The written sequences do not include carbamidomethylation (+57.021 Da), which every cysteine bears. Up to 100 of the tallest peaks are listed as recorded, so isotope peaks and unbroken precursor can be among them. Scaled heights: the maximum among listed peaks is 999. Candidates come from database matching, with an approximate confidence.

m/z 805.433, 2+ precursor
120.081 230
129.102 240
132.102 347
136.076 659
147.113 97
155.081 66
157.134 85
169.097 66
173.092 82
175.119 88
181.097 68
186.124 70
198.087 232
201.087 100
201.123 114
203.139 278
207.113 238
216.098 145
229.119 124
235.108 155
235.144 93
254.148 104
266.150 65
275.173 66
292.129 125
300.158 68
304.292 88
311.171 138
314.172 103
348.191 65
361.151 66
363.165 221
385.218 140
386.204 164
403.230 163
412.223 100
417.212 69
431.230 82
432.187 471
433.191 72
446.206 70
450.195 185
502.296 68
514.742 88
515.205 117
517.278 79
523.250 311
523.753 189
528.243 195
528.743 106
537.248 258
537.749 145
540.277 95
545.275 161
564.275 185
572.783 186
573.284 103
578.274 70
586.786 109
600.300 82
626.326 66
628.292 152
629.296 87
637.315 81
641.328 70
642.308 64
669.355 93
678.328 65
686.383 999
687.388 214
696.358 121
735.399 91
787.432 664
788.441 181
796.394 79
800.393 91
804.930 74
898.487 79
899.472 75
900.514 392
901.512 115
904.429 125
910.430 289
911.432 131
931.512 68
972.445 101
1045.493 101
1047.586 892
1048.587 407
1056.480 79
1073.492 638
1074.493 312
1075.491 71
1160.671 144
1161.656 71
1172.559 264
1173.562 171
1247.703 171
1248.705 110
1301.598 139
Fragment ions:
147.113: y1 +K
275.173: y2 +Q
403.230: y3 +Q
502.296: y4 +V
686.383: y6 +PS
787.432: y7 +T
900.514: y8 +I
1047.586: y9 +F
1160.671: y10 +I
1247.703: y11 +S
235.108: b2 +AY
363.165: b3 +Q
450.195: b4 +S
129.102: y1-H2O
386.204: y3-NH3
669.355: y6-NH3
385.218: y7-H2O++
432.187: b4-H2O
545.275: b5-H2O
207.113: a2
198.087: internal-QS-H2O
201.123: internal-SI
216.098: internal-QS
292.129: internal-YQ
348.191: internal-SIF
540.277: internal-PSVQQ
120.081: immonium F
136.076: immonium Y
433.191: b4-H2O 13C
687.388: y6 13C
788.441: y7 13C
901.512: y8 13C
1048.587: y9 13C
1248.705: y11 13C
Top candidate: AYQSIFITPSVQQK, probability 99%
Calculated mass: 1608.8512 Da
Backbone bonds with an ion: 11 of 13
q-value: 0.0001
Source protein: Putative 26s proteasome subunit p55 (TGGT1_261210, A0A125YZG8)
Species: Toxoplasma gondii
Order not shown by the fragments: A1-Y2, P9-S10

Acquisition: Sample species: Toxoplasma gondii GT1. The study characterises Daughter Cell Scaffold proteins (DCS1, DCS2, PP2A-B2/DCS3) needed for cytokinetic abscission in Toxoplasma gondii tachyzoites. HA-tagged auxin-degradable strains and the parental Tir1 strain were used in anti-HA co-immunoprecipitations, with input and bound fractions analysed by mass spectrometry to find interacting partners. Tachyzoite lysates immunoprecipitated with anti-HA (Protein A beads); inputs urea/trypsin digested, IPs digested with iST kit (Trypsin/LysC); nanoLC C18 90 min gradient on Q Exactive HF, DDA top20 HCD. Sample details: material: tachyzoites. The enzyme used for digestion was trypsin.